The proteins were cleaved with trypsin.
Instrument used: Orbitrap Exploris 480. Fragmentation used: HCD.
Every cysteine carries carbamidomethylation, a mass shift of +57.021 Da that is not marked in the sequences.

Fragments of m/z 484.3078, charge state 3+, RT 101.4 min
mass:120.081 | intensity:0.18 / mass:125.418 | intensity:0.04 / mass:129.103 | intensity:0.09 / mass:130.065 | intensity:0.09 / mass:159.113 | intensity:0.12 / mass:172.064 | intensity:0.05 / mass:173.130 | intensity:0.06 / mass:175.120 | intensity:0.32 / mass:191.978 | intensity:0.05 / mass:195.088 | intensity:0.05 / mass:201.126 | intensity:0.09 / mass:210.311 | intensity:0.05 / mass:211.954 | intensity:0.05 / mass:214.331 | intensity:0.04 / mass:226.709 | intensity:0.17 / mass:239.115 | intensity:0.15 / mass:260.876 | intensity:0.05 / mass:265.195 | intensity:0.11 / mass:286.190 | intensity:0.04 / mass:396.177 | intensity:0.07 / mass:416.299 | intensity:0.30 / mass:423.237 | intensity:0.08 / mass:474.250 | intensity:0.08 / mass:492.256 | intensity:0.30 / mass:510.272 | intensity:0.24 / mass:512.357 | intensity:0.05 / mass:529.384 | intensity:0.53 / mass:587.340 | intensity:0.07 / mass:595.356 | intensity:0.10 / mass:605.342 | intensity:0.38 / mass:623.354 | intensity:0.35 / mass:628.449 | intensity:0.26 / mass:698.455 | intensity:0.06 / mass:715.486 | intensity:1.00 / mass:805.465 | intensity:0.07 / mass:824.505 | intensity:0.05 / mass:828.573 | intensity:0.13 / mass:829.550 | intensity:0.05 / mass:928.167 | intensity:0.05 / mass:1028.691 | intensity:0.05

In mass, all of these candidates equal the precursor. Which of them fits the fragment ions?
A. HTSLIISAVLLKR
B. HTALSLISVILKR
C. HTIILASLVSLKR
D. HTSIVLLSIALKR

HTALSLISVILKR, labeled B. b and y ions matched: 6 for A, 12 for B, 4 for C and 3 for D.

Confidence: near certain
Peak assignments: y6 = 715.486, y4 = 529.384, b6-18 = 605.342, b6 = 623.354, y1 = 175.120, y3 = 416.299, b5-18 = 492.256, y5 = 628.449, b5 = 510.272, b2 = 239.115, y7 = 828.573, y4^2 = 265.195, a6 = 595.356, internal-LS = 201.126, b4 = 423.237, b8-18 = 805.465, internal-LS-28 = 173.130, y6-17 = 698.455, y9 = 1028.691, y4-17 = 512.357, y2-17 = 286.190